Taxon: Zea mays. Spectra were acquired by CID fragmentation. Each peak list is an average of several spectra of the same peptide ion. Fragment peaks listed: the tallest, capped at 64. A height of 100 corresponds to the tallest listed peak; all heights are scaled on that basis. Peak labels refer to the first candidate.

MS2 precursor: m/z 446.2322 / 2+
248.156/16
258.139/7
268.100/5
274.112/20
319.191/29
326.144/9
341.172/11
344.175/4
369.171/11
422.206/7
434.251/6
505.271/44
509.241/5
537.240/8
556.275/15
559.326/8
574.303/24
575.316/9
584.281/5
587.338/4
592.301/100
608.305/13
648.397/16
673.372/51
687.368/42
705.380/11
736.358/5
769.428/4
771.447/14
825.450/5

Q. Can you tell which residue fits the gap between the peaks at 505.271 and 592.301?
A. Here the gap is 87.030, a match for serine (S) with its residue mass of 87.032.

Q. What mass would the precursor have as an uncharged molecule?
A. The value is 890.450 Da, the product of (m/z − 1.00728) and 2.

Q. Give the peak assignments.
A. y_2+ +TK 248.156 | y_3+ +A 319.191 | y_4+ +W 505.271 | y_5+ +S 592.301 | y_6+ +I 705.380 | y_6-H2O+ 687.368 | b_4-H2O+ 369.171 | internal GIS 258.139 | internal SW 274.112

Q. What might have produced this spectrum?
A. EGISWATK [confident]